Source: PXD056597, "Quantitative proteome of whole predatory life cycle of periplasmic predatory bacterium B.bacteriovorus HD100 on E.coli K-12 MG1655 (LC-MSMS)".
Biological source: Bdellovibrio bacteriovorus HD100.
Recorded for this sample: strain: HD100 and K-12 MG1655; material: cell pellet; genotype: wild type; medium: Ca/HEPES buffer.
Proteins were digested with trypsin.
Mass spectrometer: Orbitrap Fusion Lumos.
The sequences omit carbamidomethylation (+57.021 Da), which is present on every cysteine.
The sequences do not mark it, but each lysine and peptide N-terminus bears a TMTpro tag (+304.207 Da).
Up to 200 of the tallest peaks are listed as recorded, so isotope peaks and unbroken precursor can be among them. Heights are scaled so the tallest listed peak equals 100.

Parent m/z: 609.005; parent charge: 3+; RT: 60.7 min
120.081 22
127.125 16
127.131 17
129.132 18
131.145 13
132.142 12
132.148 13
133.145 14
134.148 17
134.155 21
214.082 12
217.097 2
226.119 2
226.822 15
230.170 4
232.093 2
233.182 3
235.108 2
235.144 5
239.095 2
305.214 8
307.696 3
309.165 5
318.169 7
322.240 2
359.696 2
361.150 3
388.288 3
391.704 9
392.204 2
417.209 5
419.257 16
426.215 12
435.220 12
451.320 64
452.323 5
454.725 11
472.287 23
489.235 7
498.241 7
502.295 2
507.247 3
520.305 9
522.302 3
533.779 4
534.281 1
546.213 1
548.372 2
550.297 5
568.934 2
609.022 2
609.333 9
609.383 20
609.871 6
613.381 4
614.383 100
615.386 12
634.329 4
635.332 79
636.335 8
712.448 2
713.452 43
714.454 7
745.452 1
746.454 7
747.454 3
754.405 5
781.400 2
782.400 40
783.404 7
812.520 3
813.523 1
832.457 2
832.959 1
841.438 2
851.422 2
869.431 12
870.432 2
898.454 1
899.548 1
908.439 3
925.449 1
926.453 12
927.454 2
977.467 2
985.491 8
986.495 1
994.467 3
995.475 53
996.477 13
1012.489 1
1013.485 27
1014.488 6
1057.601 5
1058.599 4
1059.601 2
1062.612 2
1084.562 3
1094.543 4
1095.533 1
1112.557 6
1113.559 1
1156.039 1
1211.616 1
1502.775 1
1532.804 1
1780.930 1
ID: NTDFSGSVVYK
ID confidence: near certain, 99%
Elemental formula: C70[13C]14H131N15[15N]4O25; Share of listed intensity explained: 75%; Cleavages seen: 10 of 10; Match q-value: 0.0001; From protein: FecR protein domain-containing protein (Bd3031, Q6MIW4); Location: 949-959; Observed mass: 1823.993 Da
Identified fragments: 120.081 [immonium F] | 127.125 [tag reporter] | 127.131 [tag reporter] | 129.132 [tag reporter] | 131.145 [tag reporter] | 132.142 [tag reporter] | 132.148 [tag reporter] | 133.145 [tag reporter] | 134.148 [tag reporter] | 134.155 [tag reporter] | 214.082 [SGS-H2O internal] | 217.097 [FS-H2O internal] | 232.093 [SGS internal] | 235.108 [FS internal] | 305.214 [intact tag] | 307.696 [y2^2] | 419.257 [b1] | 451.320 [y1] | 452.323 [y1 isotope] | 502.295 [b2-H2O] | 520.305 [b2] | 522.302 [y7^2] | 614.383 [y2] | 615.386 [y2 isotope] | 635.332 [b3] | 636.335 [b3 isotope] | 713.452 [y3] | 714.454 [y3 isotope] | 754.405 [a4] | 782.400 [b4] | 783.404 [b4 isotope] | 812.520 [y4] | 813.523 [y4 isotope] | 841.438 [a5] | 851.422 [b5-H2O] | 869.431 [b5] | 870.432 [b5 isotope] | 898.454 [a6] | 899.548 [y5] | 908.439 [b6-H2O] | 926.453 [b6] | 927.454 [b6 isotope] | 985.491 [a7] | 986.495 [a7 isotope] | 995.475 [b7-H2O] | 996.477 [b7-H2O isotope] | 1013.485 [b7] | 1014.488 [b7 isotope] | 1084.562 [a8] | 1094.543 [b8-H2O] | 1112.557 [b8] | 1113.559 [b8 isotope] | 1211.616 [b9]